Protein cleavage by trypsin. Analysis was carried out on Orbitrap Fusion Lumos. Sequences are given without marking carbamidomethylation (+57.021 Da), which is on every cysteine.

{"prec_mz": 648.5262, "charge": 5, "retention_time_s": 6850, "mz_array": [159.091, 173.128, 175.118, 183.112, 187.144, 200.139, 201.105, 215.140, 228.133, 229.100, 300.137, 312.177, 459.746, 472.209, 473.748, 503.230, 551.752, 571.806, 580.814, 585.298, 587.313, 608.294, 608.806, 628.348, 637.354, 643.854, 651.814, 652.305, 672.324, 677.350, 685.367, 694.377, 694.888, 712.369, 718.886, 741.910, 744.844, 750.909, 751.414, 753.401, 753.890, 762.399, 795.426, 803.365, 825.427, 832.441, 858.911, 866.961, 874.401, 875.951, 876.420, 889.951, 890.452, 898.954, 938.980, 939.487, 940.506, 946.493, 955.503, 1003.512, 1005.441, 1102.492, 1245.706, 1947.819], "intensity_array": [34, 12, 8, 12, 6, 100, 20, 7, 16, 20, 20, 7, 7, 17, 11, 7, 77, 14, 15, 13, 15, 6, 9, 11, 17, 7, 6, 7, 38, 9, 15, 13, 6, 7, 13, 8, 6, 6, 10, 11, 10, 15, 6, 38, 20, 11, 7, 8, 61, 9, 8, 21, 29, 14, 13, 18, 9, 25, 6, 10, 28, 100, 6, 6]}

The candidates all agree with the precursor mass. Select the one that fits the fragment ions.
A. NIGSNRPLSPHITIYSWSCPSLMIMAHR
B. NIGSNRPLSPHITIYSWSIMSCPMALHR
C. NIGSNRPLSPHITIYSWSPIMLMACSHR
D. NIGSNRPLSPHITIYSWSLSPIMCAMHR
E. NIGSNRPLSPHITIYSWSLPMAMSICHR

(E)

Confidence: confident, 99%
Explained peaks:
159.09  W immonium
175.12  y1
187.14  int. IT-CO
200.14  a2
201.11  int. PM-CO
215.14  int. IT
228.13  b2
229.10  int. PM
300.14  int. PMA
312.18  y2
472.21  y3
503.23  y8++
551.75  y9++
585.30  y4
587.31  b11++
608.29  y10++
643.85  b12++
651.81  y11++
672.32  y5
685.37  b13-H2O++
694.38  b13++
741.91  b14-H2O++
744.84  y12++
750.91  b14++
751.41  b14++ M+1
803.37  y6
832.44  b15++
866.96  b16-H2O++
874.40  y7
875.95  b16++
939.49  b9
1003.51  b18-H2O++
1005.44  y8
1102.49  y9